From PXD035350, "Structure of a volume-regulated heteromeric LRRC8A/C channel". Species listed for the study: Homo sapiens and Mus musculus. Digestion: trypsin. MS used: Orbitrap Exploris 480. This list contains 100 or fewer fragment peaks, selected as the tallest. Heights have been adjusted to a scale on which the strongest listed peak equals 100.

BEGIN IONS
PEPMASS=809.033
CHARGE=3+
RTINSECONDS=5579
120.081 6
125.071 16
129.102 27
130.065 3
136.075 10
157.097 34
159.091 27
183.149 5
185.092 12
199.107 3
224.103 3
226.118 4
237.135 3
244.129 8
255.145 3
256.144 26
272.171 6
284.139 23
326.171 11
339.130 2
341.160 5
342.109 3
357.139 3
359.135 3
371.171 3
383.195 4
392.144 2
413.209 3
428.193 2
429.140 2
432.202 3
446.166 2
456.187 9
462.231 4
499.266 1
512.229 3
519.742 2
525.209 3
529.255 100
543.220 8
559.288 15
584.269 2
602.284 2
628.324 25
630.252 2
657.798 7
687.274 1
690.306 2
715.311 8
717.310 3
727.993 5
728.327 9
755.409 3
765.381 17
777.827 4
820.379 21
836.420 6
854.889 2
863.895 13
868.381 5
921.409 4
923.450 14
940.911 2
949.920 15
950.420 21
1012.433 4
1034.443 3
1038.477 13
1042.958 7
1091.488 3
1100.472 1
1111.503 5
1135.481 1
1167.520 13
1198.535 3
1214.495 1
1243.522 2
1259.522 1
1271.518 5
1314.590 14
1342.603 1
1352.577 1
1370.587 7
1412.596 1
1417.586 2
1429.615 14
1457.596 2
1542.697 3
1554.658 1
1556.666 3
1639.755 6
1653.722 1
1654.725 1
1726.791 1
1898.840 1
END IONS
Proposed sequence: GVSPWGDSPIDFEDSAHVPC[Carbamidomethyl]PR
Reliability: very strong, 99%
Mods: carbamidomethylation on C20 | Chemical formula: C106H153N29O35S | Matched intensity: 83% | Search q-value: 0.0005 | Protein: Acetyl-CoA carboxylase 1 (ACACA, Q13085) | Protein positions: 481-502 | Species: Homo sapiens | Stretches of unproven order: G1-V2, P21-R22
Annotated peaks: [(272.171, "y2"), (432.202, "y3"), (529.255, "y4"), (628.324, "y5"), (765.381, "y6"), (383.195, "y6²⁺"), (836.420, "y7"), (923.450, "y8"), (462.231, "y8²⁺"), (1038.477, "y9"), (519.742, "y9²⁺"), (1167.520, "y10"), (584.269, "y10²⁺"), (1314.590, "y11"), (657.798, "y11²⁺"), (1429.615, "y12"), (715.311, "y12²⁺"), (1542.697, "y13"), (1639.755, "y14"), (820.379, "y14²⁺"), (1726.791, "y15"), (863.895, "y15²⁺"), (921.409, "y16²⁺"), (1898.840, "y17"), (949.920, "y17²⁺"), (1042.958, "y18²⁺"), (1091.488, "y19²⁺"), (727.993, "y19³⁺"), (157.097, "b2"), (244.129, "b3"), (1111.503, "b11"), (255.145, "y2-NH3"), (512.229, "y4-NH3"), (1412.596, "y12-NH3"), (854.889, "y15-H2O²⁺"), (940.911, "y17-H2O²⁺"), (1034.443, "y18-NH3²⁺"), (226.118, "b3-H2O"), (129.102, "a2"), (185.092, "int SP"), (237.135, "int HV"), (256.144, "int PW-CO"), (284.139, "int PW"), (326.171, "int PID"), (341.160, "int PWG"), (357.139, "int GDSP"), (359.135, "int WGD"), (371.171, "int SPW"), (392.144, "int DFE"), (428.193, "int SPWG"), (446.166, "int WGDS"), (456.187, "int PWGD"), (543.220, "int PWGDS"), (602.284, "int PIDFE"), (717.310, "int PIDFED"), (120.081, "immonium F"), (159.091, "immonium W"), (728.327, "y19³⁺+i"), (950.420, "y17²⁺+i")]